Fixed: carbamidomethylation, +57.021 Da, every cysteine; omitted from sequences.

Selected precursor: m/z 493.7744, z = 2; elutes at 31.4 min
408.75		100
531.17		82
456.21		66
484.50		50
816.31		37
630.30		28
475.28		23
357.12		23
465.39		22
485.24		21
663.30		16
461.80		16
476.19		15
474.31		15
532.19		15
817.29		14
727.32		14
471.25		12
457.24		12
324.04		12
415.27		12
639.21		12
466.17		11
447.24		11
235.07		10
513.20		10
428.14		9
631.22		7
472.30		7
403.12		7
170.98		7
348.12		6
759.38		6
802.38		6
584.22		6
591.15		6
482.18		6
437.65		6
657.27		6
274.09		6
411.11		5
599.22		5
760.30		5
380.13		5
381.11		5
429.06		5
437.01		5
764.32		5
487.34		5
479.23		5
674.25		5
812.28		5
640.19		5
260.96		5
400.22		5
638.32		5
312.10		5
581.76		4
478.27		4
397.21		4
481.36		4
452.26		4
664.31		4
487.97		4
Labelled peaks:
- y2+ +VR, 274.09
- y3+ +E, 403.12
- y4+ +A, 474.31
- y5+ +G, 531.17
- y6+ +V, 630.30
- y7+ +W, 816.31
- y7++, 408.75
- b2+ +AV, 170.98
- b3+ +W, 357.12
- b4+ +V, 456.21
- b5+ +G, 513.20
- b6+ +A, 584.22
- b8+ +EV, 812.28
- parent-H2O++, 484.50
- b4+ iso1, 457.24
- y5+ iso1, 532.19
- y6+ iso1, 631.22
- y7+ iso1, 817.29
First choice: AVWVGAEVR
Confidence in the match: near certain
Close rivals: none
Molecular formula: C45H71N13O12 | Share of listed intensity explained: 56% | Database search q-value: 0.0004

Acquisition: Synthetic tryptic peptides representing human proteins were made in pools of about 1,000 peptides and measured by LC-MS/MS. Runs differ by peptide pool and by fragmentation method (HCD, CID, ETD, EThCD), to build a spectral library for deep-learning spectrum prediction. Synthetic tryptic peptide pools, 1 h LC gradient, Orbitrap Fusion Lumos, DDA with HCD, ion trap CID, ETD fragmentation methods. Dissociation method: CID. MS2 resolution: low (0.5 m/z tolerance). Source: synthetic peptides.